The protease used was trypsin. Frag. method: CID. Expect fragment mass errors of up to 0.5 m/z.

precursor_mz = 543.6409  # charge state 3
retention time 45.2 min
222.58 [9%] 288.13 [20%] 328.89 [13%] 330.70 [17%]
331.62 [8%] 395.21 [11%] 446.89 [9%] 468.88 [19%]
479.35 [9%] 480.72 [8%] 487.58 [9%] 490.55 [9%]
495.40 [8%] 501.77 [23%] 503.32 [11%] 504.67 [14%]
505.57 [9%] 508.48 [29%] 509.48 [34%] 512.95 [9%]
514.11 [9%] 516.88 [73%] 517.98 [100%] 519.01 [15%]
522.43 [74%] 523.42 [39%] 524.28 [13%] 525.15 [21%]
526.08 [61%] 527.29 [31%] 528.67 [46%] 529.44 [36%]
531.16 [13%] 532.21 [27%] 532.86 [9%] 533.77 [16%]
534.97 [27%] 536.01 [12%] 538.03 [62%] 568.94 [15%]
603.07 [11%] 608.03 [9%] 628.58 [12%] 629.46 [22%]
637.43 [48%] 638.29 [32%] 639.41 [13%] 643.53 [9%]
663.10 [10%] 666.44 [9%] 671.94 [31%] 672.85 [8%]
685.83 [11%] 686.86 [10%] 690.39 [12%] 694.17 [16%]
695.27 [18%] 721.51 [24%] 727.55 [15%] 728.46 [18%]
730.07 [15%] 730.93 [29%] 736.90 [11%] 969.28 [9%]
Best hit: [+57.0215]-LAIRESIESEIRR, 80%
Measured neutral mass: 1627.901 Da
Labelled peaks:
222.58 [9%](unassigned) 288.13 [20%](unassigned) 328.89 [13%](unassigned) 330.70 [17%](y5^2 or y8^3)
331.62 [8%](unassigned) 395.21 [11%](y6^2) 446.89 [9%](unassigned) 468.88 [19%](unassigned)
479.35 [9%](unassigned) 480.72 [8%](unassigned) 487.58 [9%](unassigned) 490.55 [9%](unassigned)
495.40 [8%](y8^2) 501.77 [23%](unassigned) 503.32 [11%](unassigned) 504.67 [14%](unassigned)
505.57 [9%](unassigned) 508.48 [29%](unassigned) 509.48 [34%](unassigned) 512.95 [9%](unassigned)
514.11 [9%](unassigned) 516.88 [73%](unassigned) 517.98 [100%](unassigned) 519.01 [15%](unassigned)
522.43 [74%](unassigned) 523.42 [39%](unassigned) 524.28 [13%](unassigned) 525.15 [21%](unassigned)
526.08 [61%](unassigned) 527.29 [31%](unassigned) 528.67 [46%](b9^2) 529.44 [36%](unassigned)
531.16 [13%](unassigned) 532.21 [27%](unassigned) 532.86 [9%](unassigned) 533.77 [16%](unassigned)
534.97 [27%](unassigned) 536.01 [12%](unassigned) 538.03 [62%](precursor-18^3) 568.94 [15%](unassigned)
603.07 [11%](unassigned) 608.03 [9%](unassigned) 628.58 [12%](unassigned) 629.46 [22%](unassigned)
637.43 [48%](unassigned) 638.29 [32%](unassigned) 639.41 [13%](unassigned) 643.53 [9%](unassigned)
663.10 [10%](unassigned) 666.44 [9%](unassigned) 671.94 [31%](unassigned) 672.85 [8%](unassigned)
685.83 [11%](unassigned) 686.86 [10%](unassigned) 690.39 [12%](unassigned) 694.17 [16%](unassigned)
695.27 [18%](unassigned) 721.51 [24%](unassigned) 727.55 [15%](b6) 728.46 [18%](unassigned)
730.07 [15%](y12^2) 730.93 [29%](unassigned) 736.90 [11%](unassigned) 969.28 [9%](unassigned)